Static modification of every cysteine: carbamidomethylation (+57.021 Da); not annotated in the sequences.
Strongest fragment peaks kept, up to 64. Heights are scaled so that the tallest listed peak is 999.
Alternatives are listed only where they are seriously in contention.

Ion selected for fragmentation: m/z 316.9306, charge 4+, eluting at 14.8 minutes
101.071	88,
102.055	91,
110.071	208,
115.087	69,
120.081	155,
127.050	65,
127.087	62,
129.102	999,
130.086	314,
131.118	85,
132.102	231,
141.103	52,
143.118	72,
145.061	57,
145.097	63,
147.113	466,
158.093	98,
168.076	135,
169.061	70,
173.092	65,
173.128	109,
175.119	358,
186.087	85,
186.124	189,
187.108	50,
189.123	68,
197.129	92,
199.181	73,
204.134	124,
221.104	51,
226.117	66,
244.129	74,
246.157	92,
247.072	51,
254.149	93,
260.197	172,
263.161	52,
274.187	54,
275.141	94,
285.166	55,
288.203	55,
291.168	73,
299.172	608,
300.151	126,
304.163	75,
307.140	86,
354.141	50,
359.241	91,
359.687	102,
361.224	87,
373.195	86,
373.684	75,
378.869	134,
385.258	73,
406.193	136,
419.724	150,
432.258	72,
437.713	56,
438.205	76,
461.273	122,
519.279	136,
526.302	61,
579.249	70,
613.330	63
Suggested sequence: LQGKPQSHELK (99%)
PTMs: none | Molecular formula: C55H93N17O17 | Calculated mass: 1263.6935 Da | Precursor mass error: -0.2 ppm | Bond coverage: 6 of 10 | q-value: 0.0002 | Measured neutral mass: 1263.693 Da
Fragment matches:
101.071: imm. Q
102.055: imm. E
110.071: imm. H
129.102: y1-H2O
130.086: y1-NH3
147.113: y1
254.149: b5-NH3^2
260.197: y2
299.172: b3
354.141: int. SHE
419.724: y7^2
526.302: y4
579.249: int. PQSHE
613.330: y5

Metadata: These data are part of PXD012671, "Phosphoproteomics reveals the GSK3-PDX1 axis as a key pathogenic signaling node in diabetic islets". The study covers Homo sapiens and Mus musculus. Sample details: material: pancreatic islets. Digest: trypsin. Measured on Q Exactive (HCD).